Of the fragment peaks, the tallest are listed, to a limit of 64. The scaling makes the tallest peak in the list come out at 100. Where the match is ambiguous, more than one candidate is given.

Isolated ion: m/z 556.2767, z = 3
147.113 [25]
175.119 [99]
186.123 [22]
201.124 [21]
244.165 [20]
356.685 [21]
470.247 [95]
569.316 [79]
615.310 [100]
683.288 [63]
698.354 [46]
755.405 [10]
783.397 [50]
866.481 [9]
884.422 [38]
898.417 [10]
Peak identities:
| m/z | ion |
|---|---|
| 175.119 | y(1)+ |
| 470.247 | y(4)+ |
| 569.316 | y(5)+ |
| 698.354 | y(6)+ |
| 884.422 | y(8)+ |
| 186.123 | b(3)++ |
| 615.310 | b(5)+ |
| 356.685 | b(6)++ |
| 783.397 | b(7)+ |
| 898.417 | b(8)+ |
| 755.405 | a(7)+ |
Proposed peptide: TLREDPADAEVASHR
Assignment confidence: 0.99
Competing matches: none
PTMs: none | Molecular formula: C68H111N23O26 | Precursor mass error: +0.7 ppm | Cleavages seen: 9 of 14 | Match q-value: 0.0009 | Order taken from the database: T1-R3, E4-D5, A12-H14

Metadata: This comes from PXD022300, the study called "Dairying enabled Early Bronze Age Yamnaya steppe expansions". Ancient dental calculus from individuals of the western Eurasian steppe, from the Eneolithic to the Late Bronze Age, was analysed by shotgun palaeoproteomics. The aim was to detect dietary milk proteins and their animal source, and to test whether dairying began at the start of the Early Bronze Age. Each run is one individual's calculus extract. Recorded for this sample: organism: Homo sapiens; material: dental calculus (ancient). The digesting enzyme was trypsin. The mass spectrometer used for acquisition was Q Exactive HF.